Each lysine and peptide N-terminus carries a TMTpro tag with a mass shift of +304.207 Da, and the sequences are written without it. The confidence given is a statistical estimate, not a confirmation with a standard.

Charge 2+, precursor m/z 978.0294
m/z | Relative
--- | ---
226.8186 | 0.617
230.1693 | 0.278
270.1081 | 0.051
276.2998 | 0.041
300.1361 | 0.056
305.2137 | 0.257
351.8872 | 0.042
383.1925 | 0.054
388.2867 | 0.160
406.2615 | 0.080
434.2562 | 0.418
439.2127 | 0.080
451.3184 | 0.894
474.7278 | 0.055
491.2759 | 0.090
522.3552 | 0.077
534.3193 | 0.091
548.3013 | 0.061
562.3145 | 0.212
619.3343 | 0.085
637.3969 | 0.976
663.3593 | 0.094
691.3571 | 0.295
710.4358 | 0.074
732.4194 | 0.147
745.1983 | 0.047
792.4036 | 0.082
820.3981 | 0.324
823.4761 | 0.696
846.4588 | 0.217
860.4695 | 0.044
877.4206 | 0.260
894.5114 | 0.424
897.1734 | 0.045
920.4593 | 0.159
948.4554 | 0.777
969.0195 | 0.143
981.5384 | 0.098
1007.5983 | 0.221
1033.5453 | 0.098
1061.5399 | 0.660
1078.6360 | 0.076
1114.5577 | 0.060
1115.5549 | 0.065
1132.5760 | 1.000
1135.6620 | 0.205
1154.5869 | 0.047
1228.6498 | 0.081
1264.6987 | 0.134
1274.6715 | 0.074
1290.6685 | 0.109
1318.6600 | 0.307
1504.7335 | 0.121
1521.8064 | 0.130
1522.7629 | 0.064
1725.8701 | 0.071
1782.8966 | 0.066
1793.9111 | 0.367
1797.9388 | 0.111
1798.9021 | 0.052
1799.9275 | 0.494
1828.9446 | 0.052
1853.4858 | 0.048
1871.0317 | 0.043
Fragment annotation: 305.2137 -> tag ion, 406.2615 -> a1, 434.2562 -> b1, 451.3184 -> y1, 491.2759 -> b2, 534.3193 -> a3, 562.3145 -> b3, 637.3969 -> y2, 663.3593 -> a4, 691.3571 -> b4, 792.4036 -> a5, 820.3981 -> b5, 823.4761 -> y3, 877.4206 -> b6, 894.5114 -> y4, 920.4593 -> a7, 948.4554 -> b7, 969.0195 -> prec-H2O++, 1007.5983 -> y5, 1033.5453 -> a8, 1061.5399 -> b8, 1078.6360 -> y6, 1114.5577 -> b9-H2O, 1115.5549 -> b9-H2O isotope, 1132.5760 -> b9, 1135.6620 -> y7, 1264.6987 -> y8, 1290.6685 -> a10, 1318.6600 -> b10, 1504.7335 -> b11, 1521.8064 -> y11
Suggested sequence: EGAEEGALAWWK
Assignment confidence: 99%
Alternative assignments: none in contention
Formula: C78[13C]14H137N17[15N]4O25 | Error: -0.2 ppm | Matched intensity: 71% | Backbone bonds with an ion: 11 of 11 | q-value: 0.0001

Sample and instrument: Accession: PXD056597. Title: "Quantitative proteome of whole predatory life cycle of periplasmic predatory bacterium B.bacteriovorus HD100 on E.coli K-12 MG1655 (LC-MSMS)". Organism(s): Bdellovibrio bacteriovorus HD100. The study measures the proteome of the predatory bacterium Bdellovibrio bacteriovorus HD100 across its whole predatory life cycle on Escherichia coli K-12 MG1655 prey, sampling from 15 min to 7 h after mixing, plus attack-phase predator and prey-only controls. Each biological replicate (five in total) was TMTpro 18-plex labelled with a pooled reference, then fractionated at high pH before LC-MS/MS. Experimental condition: strain: HD100 and K-12 MG1655; material: cell pellet; genotype: wild type; medium: Ca/HEPES buffer. Digestion was done with trypsin. Instrument of acquisition: Orbitrap Fusion Lumos.